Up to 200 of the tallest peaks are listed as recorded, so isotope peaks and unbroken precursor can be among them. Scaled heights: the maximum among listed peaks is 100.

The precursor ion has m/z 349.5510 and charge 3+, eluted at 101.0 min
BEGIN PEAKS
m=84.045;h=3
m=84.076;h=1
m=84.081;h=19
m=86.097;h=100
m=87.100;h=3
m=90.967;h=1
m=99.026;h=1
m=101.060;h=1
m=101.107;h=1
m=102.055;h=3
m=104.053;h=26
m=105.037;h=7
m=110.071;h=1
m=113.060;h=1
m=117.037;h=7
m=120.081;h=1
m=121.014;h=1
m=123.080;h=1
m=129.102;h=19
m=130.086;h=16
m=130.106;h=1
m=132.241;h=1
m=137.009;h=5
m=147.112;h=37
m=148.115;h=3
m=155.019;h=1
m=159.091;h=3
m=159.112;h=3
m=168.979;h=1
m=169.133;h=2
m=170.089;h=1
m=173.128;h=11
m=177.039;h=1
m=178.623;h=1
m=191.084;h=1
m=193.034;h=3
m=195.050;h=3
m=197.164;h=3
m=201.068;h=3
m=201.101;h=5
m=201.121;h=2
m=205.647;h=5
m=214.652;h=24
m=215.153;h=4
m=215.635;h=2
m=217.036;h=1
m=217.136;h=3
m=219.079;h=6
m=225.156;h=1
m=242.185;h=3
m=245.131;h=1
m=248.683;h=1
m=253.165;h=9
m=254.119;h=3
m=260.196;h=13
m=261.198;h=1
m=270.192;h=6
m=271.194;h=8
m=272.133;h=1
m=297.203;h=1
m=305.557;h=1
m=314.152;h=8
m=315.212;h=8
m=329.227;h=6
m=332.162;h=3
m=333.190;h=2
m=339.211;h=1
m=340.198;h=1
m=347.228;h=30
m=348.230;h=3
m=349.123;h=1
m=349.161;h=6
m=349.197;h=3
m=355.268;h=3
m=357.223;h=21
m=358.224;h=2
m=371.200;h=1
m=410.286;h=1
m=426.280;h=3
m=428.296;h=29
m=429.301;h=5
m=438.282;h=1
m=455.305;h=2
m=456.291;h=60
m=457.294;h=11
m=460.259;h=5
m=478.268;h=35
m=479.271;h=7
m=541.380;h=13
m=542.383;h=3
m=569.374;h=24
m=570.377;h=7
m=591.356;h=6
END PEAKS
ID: LRSVLMSLK
Conf.: 0.99
Formula: C46H87N13O12S
Cleavages seen: 7 of 8
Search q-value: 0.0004
Neutral mass: 1045.631 Da
Interpreted peaks:
m/z 84.081: K-NH3 immonium
m/z 86.097: L/I immonium
m/z 87.100: L/I immonium+i
m/z 101.107: K immonium
m/z 104.053: M immonium
m/z 129.102: y1-H2O
m/z 130.086: y1-NH3
m/z 130.106: y1-H2O+i
m/z 147.112: y1
m/z 148.115: y1+i
m/z 173.128: int SL-CO
m/z 191.084: int MS-CO
m/z 201.068: int MS-H2O
m/z 201.121: int SL
m/z 217.136: int LM-CO
m/z 219.079: int MS
m/z 242.185: y2-H2O
m/z 245.131: int LM
m/z 253.165: b2-NH3
m/z 260.196: y2
m/z 261.198: y2+i
m/z 270.192: b2
m/z 314.152: int LMS-H2O
m/z 329.227: a3
m/z 332.162: int LMS
m/z 339.211: b3-H2O
m/z 340.198: b3-NH3
m/z 347.228: y3
m/z 348.230: y3+i
m/z 357.223: b3
m/z 358.224: b3+i
m/z 428.296: a4
m/z 429.301: a4+i
m/z 438.282: b4-H2O
m/z 456.291: b4
m/z 457.294: b4+i
m/z 460.259: y4-H2O
m/z 478.268: y4
m/z 479.271: y4+i
m/z 541.380: a5
m/z 542.383: a5+i
m/z 569.374: b5
m/z 570.377: b5+i
m/z 591.356: y5

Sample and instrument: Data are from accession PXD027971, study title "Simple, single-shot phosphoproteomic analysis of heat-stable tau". The study covers Macaca mulatta and Rattus norvegicus. The study develops an antibody-free, single-shot LC-MS/MS method to profile phosphorylation across the whole heat-stable tau protein, first in young versus aged rat frontal cortex and then in rhesus macaque prefrontal cortex. Macaques of different ages, young (<18 years) and aged (>18 years), including an aged animal with known low tau phosphorylation, were analysed. Each sample was run as total lysate and after TiO2 phosphopeptide enrichment, using either DTT or TCEP reduction. Conditions of this sample: material: dorsolateral prefrontal cortex; time: 15.5 years of age; age group: young; extract: heat-stable fraction, total lysate (unenriched). Enzyme: trypsin. Acquired on Q Exactive.